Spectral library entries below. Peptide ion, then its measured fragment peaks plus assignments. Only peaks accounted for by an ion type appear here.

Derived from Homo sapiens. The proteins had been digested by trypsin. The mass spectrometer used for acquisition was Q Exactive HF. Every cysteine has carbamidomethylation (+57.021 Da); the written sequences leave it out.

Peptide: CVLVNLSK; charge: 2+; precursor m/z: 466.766
129.102 90 y1-H2O
130.087 24 y1-NH3
133.044 7 a1
147.113 35 y1
216.135 6 y2-H2O
232.111 100 a2
234.145 10 y2
260.106 27 b2
327.202 25 int(LVN)
347.230 6 y3
457.760 6 prec-H2O++
461.270 11 y4
560.335 20 y5
673.425 34 y6
Reliability: almost certain, 99%

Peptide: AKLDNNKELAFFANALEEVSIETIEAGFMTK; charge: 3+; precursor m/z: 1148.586
120.081 83 imm F
129.103 61 y1-H2O
147.113 13 y1
185.128 11 int(LA)
186.088 20 int(AN)
191.118 10 int(AF-CO)
200.140 28 b2
219.113 16 int(AF)
243.134 26 int(EL)
248.161 29 y2
257.124 22 int(ANA)
259.092 20 int(EE)
267.150 16 int(FF-CO)
295.145 12 int(FF)
299.171 12 int(NAL)
314.171 11 int(ELA)
333.154 18 int(FAN)
366.183 20 int(AFF)
372.177 16 int(LEE)
379.201 31 y3
404.195 16 int(FANA)
526.272 26 y4
583.290 67 y5
654.328 70 y6
696.359 10 b12++
731.886 11 b13++
765.363 13 y7-H2O
783.374 63 y7
788.916 19 b14++
815.923 17 b15-NH3++
824.431 40 b15++
872.456 10 b16-NH3++
880.969 11 b16++
881.472 15 b16++ isotope
896.455 36 y8
913.459 12 b8
945.488 16 b17++
997.504 52 y9
1010.010 15 b18++
1026.566 20 b9
1097.598 31 b10
1108.534 13 y10-H2O
1126.543 71 y10
1239.627 28 y11
1244.660 28 b11
1326.661 100 y12
1391.711 12 b12
1425.731 30 y13
1462.750 12 b13
1554.766 19 y14
1683.802 21 y15
Reliability: almost certain, 99%

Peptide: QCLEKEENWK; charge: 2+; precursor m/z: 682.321
101.071 2 a1
102.055 2 imm E
129.102 14 y1-H2O
133.043 54 imm C(cam)
147.113 7 y1
215.139 34 int(LE-CO)
225.125 13 int(LE-H2O)
243.133 7 int(LE)
271.085 3 b2-H2O
272.070 7 b2-NH3
289.096 32 b2
385.154 33 b3-NH3
402.180 3 b3
403.166 10 int(CLE)
417.211 7 y6++
687.313 4 y5-H2O
815.410 2 y6-H2O
816.387 4 y6-NH3
833.414 100 y6
944.453 14 y7-H2O
Reliability: almost certain, 99%

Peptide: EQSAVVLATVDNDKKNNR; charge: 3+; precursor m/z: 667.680
102.056 15 a1
173.128 8 int(TV-CO)
175.119 15 y1
199.144 15 int(VV)
201.125 10 int(TV)
240.098 49 b2-H2O
258.109 14 b2
258.145 41 int(SAV)
312.230 10 int(VVL)
327.130 49 b3-H2O
398.166 45 b4-H2O
497.238 14 b5-H2O
531.300 11 y4
551.783 27 y9++
602.307 50 y10++
637.826 87 y11++
659.397 17 y5
685.354 9 y12-H2O++
694.370 99 y12++
735.381 8 y13-NH3++
743.904 100 y13++
793.430 32 y14++
872.472 31 y16++
888.462 32 y7
1003.498 53 y8
1102.558 14 y9
1203.599 32 y10
1274.639 30 y11
1387.740 16 y12
Reliability: highly likely, 90%

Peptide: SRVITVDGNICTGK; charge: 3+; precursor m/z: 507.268
129.102 100 y1-H2O
130.086 30 y1-NH3
147.113 39 y1
173.128 11 int(TV-CO)
201.124 8 int(TV)
204.134 28 y2
227.115 7 b2-NH3
244.142 10 b2
287.098 11 int(DGN)
305.181 34 y3
343.208 10 b3
456.291 37 b4
465.212 92 y4
539.332 77 b5-H2O
557.340 72 b5
578.297 16 y5
628.412 14 a6
656.408 12 b6
749.360 12 y7
771.440 14 b7
864.384 28 y8
942.499 13 b9
Reliability: almost certain, 99%